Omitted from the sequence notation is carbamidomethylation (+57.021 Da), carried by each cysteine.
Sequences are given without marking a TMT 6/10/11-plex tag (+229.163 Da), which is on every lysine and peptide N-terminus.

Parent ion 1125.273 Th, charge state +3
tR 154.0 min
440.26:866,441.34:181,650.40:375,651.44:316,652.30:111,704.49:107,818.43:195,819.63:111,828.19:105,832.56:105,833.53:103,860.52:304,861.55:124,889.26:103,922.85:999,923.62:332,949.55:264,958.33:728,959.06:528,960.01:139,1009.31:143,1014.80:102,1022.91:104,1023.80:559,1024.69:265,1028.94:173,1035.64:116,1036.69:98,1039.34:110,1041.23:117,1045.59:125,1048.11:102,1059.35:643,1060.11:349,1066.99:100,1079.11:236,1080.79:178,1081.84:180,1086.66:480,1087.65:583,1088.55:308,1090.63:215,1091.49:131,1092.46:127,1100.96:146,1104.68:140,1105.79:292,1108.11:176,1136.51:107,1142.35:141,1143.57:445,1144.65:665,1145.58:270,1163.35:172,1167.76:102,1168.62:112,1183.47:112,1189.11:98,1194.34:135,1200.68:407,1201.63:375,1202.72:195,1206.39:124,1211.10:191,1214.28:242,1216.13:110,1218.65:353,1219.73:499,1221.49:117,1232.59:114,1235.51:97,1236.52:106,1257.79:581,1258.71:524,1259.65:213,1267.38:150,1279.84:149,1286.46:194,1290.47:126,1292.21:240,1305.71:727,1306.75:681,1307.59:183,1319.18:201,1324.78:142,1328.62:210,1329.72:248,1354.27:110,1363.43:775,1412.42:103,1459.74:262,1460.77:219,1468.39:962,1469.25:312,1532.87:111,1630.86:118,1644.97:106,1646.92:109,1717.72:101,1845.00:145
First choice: LLTFQGSELSPELQAAMAGGGPEPLPLPPAR, 99%
PTMs: only the fixed ones; Intensity explained: 42%; Backbone bonds with an ion: 15 of 30; Protein: Caskin-2 (CASKIN2, Q8WXE0); Residues: 664-694; Precursor neutral mass: 3372.797 Da
Peak labels:
y4: 440.26
y4 isotope: 441.34
y6: 650.40
b4: 704.49
b5: 832.56
y8: 860.52
b15^2: 922.85
b16^2: 958.33
b17^2: 1023.80
b18^2: 1059.35
y10: 1086.66
b19^2: 1087.65
y11: 1143.57
b21^2: 1144.65
y12: 1200.68
y12 isotope: 1201.63
b9: 1218.65
y13 or b23^2: 1257.79
b10: 1305.71
b10 isotope: 1306.75
y14: 1328.62
y15 or y29^2: 1459.74
b13: 1644.97

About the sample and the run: Sample: Homo sapiens. The sample: fraction: 17. Protein cleavage by trypsin. Fragmentation was carried out by CID, with Orbitrap Fusion Lumos as the instrument. Fragments were measured at unit resolution, so match them within 0.5 m/z.